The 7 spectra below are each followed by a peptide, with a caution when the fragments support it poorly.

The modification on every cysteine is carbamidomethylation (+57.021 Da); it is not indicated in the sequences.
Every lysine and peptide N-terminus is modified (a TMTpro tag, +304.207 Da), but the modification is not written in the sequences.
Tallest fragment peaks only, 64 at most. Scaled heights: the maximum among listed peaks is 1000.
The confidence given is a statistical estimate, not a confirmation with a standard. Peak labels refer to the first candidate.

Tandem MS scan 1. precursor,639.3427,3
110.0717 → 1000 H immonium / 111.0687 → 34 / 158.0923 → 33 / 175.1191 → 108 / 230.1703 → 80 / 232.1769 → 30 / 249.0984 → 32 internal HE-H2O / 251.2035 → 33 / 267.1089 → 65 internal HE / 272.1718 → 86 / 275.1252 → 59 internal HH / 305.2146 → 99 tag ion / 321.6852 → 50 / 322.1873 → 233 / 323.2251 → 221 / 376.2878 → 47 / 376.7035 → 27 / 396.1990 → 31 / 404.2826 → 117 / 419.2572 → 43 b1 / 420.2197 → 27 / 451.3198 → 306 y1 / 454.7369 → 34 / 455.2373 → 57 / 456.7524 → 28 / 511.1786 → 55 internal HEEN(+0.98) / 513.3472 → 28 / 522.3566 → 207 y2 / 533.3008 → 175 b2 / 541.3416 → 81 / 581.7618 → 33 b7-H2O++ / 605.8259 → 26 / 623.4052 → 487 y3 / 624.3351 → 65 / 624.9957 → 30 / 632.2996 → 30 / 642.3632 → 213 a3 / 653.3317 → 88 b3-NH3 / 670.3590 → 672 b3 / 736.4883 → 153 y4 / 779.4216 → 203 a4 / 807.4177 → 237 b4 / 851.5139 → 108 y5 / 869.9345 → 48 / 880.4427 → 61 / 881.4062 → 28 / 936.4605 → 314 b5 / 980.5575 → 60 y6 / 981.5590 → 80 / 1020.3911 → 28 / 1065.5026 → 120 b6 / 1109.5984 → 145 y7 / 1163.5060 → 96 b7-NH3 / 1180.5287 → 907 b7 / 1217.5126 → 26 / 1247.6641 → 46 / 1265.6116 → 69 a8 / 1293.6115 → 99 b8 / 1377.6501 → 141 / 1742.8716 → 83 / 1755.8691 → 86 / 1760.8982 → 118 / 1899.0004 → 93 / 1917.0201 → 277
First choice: NNHHEEN(+0.98)ITAK - secure

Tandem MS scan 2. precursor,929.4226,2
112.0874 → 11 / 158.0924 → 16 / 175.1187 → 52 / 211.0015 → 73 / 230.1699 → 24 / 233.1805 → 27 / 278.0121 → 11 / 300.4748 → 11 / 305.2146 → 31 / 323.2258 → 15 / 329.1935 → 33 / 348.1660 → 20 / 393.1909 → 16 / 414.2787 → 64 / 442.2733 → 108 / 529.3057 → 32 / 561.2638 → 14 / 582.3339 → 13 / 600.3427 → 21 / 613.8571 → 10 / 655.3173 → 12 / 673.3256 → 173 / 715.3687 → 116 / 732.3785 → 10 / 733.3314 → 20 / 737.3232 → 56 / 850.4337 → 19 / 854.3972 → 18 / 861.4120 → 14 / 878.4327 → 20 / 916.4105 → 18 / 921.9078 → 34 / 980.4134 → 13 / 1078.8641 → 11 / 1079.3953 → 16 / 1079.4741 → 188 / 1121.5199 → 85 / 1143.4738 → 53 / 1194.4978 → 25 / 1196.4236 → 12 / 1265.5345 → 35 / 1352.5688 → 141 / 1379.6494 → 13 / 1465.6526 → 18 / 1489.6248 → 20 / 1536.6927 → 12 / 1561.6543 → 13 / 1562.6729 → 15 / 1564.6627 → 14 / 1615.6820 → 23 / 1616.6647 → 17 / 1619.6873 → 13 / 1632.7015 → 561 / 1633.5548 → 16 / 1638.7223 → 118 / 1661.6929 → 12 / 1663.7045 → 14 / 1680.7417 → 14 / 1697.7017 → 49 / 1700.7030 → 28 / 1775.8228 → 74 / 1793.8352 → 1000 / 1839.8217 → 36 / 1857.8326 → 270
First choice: unassigned

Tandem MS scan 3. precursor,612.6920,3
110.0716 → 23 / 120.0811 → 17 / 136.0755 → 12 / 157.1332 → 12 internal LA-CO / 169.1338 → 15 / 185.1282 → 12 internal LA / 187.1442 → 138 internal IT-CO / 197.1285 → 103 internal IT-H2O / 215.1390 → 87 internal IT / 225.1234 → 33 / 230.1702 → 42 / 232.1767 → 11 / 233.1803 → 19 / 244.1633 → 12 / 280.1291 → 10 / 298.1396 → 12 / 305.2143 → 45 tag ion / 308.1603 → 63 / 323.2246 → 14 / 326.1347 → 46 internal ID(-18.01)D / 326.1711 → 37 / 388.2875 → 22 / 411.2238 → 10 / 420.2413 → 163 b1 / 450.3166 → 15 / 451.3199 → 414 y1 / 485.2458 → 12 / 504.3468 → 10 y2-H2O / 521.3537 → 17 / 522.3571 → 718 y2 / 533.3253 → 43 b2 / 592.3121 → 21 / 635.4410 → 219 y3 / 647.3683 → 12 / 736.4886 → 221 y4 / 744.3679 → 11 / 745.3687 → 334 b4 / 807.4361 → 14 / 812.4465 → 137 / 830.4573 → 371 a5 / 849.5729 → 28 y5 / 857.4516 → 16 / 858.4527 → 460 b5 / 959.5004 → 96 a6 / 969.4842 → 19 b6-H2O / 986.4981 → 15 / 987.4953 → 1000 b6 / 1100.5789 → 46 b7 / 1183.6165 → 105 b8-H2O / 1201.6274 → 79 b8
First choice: DID(-18.01)DLEITLAK - outside chance; alternatively DID(-18.01)DLELTLAK - outside chance; alternatively DIDD(-18.01)LEITLAK - outside chance

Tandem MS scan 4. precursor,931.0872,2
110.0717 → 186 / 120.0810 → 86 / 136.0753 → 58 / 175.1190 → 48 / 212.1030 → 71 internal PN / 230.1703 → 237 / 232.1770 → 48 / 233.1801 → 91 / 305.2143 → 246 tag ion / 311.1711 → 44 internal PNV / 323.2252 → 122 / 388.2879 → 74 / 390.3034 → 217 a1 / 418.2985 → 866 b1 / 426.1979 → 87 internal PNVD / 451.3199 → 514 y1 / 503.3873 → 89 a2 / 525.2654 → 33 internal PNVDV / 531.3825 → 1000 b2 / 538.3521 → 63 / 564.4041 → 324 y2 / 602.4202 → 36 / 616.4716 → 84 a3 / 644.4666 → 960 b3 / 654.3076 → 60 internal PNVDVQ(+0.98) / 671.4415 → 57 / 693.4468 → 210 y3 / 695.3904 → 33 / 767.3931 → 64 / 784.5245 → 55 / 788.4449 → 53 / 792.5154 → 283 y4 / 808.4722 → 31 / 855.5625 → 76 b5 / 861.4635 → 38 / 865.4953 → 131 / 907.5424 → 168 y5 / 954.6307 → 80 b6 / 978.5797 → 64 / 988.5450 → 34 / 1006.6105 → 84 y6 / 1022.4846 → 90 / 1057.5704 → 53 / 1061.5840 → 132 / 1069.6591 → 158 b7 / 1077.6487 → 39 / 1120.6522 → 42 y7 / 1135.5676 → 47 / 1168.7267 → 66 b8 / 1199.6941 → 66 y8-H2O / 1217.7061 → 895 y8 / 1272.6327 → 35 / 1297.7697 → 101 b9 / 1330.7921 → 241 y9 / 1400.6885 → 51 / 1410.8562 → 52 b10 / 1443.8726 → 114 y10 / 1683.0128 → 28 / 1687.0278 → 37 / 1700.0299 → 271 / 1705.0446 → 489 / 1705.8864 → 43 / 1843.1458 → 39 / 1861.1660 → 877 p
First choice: LILPNVDVQ(+0.98)LK - secure

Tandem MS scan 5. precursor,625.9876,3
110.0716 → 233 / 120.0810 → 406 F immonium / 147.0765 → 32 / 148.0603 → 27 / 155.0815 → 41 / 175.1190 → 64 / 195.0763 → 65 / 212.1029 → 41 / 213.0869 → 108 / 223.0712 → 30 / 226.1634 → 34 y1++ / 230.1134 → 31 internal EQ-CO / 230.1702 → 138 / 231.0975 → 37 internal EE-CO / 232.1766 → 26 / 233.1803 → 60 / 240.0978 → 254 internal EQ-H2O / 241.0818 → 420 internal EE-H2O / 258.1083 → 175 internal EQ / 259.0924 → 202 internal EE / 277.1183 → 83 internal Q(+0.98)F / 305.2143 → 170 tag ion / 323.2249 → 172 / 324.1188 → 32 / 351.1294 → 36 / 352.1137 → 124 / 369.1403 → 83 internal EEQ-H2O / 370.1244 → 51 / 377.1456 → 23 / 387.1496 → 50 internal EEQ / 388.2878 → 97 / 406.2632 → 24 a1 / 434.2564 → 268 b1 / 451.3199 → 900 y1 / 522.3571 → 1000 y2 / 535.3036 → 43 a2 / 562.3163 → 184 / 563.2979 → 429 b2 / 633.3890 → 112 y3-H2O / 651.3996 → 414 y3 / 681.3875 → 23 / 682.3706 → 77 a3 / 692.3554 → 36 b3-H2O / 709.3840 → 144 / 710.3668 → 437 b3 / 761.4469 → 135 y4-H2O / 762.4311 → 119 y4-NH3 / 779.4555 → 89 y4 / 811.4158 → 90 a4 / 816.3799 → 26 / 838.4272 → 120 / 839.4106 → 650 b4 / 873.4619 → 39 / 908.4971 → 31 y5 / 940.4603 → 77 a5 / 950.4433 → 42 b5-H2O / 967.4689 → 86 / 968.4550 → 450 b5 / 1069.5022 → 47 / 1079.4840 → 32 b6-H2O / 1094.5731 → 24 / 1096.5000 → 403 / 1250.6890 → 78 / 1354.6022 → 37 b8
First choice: EQ(+0.98)FEEEQEAK - secure

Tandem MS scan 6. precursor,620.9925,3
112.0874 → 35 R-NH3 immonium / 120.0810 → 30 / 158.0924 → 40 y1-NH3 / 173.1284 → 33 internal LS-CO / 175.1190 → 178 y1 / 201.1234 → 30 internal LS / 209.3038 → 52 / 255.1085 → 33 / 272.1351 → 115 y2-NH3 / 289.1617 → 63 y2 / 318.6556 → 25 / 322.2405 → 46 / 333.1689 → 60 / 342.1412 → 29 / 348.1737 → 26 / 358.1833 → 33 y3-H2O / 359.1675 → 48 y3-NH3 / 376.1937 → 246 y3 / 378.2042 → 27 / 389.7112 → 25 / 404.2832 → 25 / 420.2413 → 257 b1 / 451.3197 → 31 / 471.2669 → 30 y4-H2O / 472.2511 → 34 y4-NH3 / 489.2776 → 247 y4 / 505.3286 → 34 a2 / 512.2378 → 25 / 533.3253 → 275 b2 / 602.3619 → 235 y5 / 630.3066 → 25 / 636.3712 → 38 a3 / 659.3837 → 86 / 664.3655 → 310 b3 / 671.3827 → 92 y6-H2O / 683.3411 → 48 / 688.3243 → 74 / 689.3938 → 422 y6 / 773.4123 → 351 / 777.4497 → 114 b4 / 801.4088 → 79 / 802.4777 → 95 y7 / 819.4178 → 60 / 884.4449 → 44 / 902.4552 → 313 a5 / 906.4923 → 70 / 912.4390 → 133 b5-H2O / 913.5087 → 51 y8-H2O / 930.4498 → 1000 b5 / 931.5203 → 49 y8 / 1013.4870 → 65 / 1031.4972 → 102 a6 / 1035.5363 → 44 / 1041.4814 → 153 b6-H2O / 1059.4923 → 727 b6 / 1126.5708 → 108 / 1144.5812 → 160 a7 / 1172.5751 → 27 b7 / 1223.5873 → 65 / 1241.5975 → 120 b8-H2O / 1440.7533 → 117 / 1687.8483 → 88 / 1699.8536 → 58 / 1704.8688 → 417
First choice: DIMLEELSLLSNR with an aluminium ion in place of three protons (+23.958 Da); the site is not settled - probable

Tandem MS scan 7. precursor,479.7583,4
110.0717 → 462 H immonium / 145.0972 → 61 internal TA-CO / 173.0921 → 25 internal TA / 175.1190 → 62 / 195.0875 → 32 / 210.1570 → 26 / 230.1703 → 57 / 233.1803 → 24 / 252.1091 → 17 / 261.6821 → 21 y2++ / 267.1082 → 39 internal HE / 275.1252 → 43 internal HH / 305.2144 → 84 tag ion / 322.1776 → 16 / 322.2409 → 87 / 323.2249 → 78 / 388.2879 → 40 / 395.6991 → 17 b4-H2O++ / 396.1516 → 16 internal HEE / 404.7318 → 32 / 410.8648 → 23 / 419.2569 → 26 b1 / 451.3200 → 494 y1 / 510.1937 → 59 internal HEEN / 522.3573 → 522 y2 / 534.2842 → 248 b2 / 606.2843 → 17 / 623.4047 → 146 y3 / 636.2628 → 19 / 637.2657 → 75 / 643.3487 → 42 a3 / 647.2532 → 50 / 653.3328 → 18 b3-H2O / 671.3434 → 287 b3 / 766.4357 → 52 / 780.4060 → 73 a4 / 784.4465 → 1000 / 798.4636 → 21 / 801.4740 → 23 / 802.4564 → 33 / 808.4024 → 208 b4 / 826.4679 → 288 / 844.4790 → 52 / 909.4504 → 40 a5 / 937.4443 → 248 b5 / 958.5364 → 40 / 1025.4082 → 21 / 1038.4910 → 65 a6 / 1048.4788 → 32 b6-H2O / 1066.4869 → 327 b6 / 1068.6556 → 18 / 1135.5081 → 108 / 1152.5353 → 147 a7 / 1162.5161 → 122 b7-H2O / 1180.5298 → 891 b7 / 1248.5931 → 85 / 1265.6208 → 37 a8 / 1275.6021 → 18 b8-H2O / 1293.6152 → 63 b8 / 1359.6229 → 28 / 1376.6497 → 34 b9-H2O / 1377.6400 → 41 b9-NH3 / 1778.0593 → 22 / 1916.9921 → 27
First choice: NN(+0.98)HHEENITAK - probable

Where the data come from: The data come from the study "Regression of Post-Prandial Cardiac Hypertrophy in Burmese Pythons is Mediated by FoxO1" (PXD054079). Sample origin: Python bivittatus. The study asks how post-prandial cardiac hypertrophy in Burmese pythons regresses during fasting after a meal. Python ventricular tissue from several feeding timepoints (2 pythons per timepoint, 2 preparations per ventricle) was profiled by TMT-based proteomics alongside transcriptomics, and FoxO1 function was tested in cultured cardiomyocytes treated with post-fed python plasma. Protease used: trypsin. The instrument was Q Exactive HF-X. Note that fragments of known charge are reported as if singly charged.